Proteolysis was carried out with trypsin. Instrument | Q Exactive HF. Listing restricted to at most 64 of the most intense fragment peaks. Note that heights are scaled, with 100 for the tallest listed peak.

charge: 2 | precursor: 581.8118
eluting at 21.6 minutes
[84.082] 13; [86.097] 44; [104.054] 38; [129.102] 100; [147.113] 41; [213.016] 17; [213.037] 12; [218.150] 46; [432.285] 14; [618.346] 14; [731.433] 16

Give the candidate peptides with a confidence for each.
{"MGDKLADTIAK": "very high, 99%"}

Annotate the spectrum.
mz,ion
84.082,Imm-K-NH3
86.097,Imm-L/I
104.054,Imm-M
129.102,y(1)-H2O
147.113,y(1)
218.150,y(2)
432.285,y(4)
618.346,y(6)
731.433,y(7)

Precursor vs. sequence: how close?
Error +2.3 ppm vs. calculated m/z 581.8105.

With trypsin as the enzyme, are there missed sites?
Uncut after K4; total 1.

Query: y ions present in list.
y1, y2, y4, y6 and y7.